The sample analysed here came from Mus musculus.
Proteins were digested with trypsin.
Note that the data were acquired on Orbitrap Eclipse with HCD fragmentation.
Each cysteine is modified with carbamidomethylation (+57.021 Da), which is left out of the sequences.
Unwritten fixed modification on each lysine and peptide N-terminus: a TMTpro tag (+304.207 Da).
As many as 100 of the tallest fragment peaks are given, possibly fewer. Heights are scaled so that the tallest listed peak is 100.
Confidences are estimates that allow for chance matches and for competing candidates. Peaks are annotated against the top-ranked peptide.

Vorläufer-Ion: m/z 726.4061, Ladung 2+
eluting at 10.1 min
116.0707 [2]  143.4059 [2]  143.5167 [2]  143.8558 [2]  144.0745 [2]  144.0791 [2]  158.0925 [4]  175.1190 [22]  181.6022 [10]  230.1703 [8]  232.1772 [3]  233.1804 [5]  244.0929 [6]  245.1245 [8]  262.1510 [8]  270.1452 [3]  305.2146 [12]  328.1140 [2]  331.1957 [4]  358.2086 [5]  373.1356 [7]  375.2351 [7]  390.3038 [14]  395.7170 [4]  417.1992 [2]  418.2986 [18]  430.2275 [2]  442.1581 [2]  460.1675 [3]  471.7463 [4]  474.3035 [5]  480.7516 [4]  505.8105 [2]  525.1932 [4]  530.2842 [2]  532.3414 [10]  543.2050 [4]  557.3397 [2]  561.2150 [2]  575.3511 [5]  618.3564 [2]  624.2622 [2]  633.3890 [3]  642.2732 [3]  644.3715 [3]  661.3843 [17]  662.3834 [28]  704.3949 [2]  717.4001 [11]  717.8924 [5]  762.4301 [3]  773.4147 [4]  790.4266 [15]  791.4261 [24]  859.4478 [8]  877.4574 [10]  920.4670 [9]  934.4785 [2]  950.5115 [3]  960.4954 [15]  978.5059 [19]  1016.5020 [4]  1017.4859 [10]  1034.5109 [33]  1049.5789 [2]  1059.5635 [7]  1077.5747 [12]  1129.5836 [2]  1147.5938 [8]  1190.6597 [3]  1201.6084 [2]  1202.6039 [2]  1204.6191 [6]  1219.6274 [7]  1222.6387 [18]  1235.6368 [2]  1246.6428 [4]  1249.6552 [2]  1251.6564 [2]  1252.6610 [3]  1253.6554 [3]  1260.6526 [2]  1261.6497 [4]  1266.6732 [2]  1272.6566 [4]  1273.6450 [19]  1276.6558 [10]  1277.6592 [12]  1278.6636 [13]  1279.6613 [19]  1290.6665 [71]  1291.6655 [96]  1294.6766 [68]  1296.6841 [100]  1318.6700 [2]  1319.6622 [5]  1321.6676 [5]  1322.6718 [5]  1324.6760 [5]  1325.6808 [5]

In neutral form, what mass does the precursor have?
That works out to 1450.798 Da: (m/z − 1.00728) × 2.

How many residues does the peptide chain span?
Residue count: 10.

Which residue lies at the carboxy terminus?
That is arginine (R).

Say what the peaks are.
175.12	y1
262.15	y2
375.24	y3
474.30	y4
575.35	y5
662.38	y6
791.43	y7
920.47	y8
1034.51	y9
418.30	b1
532.34	b2
661.38	b3
790.43	b4
877.46	b5
978.51	b6
1077.57	b7
1190.66	b8
158.09	y1-NH3
245.12	y2-NH3
358.21	y3-NH3
557.34	y5-H2O
644.37	y6-H2O
1016.50	y9-H2O
1017.49	y9-NH3
859.45	b5-H2O
960.50	b6-H2O
1059.56	b7-H2O
390.30	a1
633.39	a3
762.43	a4
950.51	a6
1049.58	a7
717.40	precursor-H2O(2+)
717.89	precursor-NH3(2+)
373.14	NEE internal
417.20	ESTV internal
460.17	NEES internal
305.21	tag ion

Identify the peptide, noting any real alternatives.
INEESTVISR (99%)

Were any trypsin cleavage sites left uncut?
Zero.

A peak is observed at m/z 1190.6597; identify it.
At m/z 1190.6597: b8, corresponding to the first 8 residues (INEESTVI), charge 1+.